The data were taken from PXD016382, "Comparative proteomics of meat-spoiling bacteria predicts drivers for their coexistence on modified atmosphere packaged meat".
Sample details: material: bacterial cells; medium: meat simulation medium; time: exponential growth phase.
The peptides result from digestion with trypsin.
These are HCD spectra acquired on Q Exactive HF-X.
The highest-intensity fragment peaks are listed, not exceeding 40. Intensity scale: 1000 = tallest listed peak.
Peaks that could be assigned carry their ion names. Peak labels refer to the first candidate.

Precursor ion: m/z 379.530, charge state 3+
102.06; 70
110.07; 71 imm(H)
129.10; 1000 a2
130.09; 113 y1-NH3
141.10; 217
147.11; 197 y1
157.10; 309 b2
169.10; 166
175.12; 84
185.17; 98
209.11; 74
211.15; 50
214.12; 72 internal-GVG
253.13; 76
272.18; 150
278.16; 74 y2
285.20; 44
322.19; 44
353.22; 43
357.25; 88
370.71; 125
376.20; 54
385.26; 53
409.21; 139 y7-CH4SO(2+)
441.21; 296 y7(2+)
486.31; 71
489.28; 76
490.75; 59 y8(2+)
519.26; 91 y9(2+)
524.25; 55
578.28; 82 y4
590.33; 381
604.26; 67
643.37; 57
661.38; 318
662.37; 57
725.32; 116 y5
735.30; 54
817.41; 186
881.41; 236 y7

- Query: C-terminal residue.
  K, that is, lysine.

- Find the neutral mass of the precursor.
  From (m/z − 1.00728) × 3 we get 1135.568 Da.

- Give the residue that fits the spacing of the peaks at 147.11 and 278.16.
  That is a gap of 131.05, so it matches methionine (M) (residue mass 131.04).

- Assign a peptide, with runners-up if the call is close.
    VGVGVM[Oxidation]HYMK, firm
Probably co-isolated: HALSDETLPR/3 at m/z 380.20, with y1 175.12, b2 209.11, y2 272.18, y3 385.26, y4 486.31, b5 524.25, y7 817.41